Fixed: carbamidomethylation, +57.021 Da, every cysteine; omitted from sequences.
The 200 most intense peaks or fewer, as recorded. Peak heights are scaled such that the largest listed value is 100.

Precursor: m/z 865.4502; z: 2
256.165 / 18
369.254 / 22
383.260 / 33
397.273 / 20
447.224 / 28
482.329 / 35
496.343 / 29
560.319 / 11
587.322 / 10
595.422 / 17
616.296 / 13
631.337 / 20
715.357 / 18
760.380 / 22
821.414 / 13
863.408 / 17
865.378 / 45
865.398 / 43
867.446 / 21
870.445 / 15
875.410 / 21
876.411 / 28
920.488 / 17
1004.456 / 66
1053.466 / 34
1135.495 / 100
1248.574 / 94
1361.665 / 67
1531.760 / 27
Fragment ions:
| m/z | ion |
|---|---|
| 447.224 | y5 |
| 631.337 | y6 +K[+56.0262] |
| 760.380 | y7 +E |
| 875.410 | y8 +D |
| 1004.456 | y9 +E |
| 1135.495 | y10 +M |
| 1248.574 | y11 +L |
| 1361.665 | y12 +L |
| 1531.760 | y14 +GL |
| 256.165 | b3 +VVG |
| 369.254 | b4 +L |
| 482.329 | b5 +L |
| 595.422 | b6 +L |
Possible identities:
1. VVGLLLMEDEK[+56.0262]GGDAK [strong, 90%]
Chemical formula: C75H128N18O26S; Calculated mass: 1728.8968 Da; Explained intensity: 59%; Bond coverage: 10 of 15; Observed mass: 1728.886 Da

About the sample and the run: Proteins were subjected to digestion with trypsin.